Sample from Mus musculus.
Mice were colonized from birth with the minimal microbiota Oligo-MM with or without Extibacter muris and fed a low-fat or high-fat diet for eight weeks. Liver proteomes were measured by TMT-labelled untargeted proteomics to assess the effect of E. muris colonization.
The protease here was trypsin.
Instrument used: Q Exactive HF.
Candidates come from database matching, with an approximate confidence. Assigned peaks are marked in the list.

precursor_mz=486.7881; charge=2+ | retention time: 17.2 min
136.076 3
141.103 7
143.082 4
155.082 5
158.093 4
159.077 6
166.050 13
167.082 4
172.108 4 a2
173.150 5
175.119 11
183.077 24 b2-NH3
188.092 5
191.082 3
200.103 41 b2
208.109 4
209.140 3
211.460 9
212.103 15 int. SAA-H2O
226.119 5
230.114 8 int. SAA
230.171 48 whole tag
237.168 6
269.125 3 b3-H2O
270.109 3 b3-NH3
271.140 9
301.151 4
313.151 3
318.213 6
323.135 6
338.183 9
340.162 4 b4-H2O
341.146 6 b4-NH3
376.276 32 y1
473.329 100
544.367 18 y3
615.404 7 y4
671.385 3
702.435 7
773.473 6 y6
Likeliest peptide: AQSAAPAK(tmt)
Estimated probability: 0.75
Alternatives: AQSAAAPK(tmt) (0.20)
Two adjacent residues could be the other way round.
Observed mass: 971.562 Da